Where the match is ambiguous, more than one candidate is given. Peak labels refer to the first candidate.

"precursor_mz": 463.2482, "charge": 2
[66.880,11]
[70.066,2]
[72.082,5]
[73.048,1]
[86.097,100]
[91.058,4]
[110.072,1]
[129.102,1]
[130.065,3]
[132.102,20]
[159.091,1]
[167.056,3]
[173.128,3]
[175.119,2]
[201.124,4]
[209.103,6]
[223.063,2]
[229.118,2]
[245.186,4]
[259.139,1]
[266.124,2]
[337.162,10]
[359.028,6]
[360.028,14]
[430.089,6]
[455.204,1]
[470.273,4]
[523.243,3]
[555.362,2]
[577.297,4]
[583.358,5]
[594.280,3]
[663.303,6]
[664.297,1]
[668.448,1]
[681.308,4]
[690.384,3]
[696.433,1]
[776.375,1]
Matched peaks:
L/I immonium: 86.10
y1+: 132.10
b3+: 337.16
b2+: 209.10
b6-H2O+: 663.30
y2+: 245.19
int. SL: 201.12
b6+: 681.31
int. SL-CO: 173.13
b5+: 594.28
b4+: 523.24
int. HQ: 266.12
H immonium: 110.07
W immonium: 159.09
Top hit: AHQWASLL
P(correct): 99%
Competing matches: nothing close
PTMs: none
Precursor error: +0.1 ppm
Matched intensity: 66%
Bonds covered: 6 of 7
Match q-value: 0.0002
From protein: Uncharacterized protein (CCNA_00375, A0A0H3C6P2)
Residues: 121-128
Observed mass: 924.482 Da

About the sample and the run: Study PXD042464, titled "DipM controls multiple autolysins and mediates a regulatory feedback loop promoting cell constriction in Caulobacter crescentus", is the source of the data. Species sampled: Caulobacter vibrioides. The sample: strain: NA1000 derivative; material: cells; extract: anti-FLAG co-immunoprecipitation after formaldehyde crosslinking. Digested with trypsin. Note that the data were acquired on Q Exactive Plus with HCD fragmentation.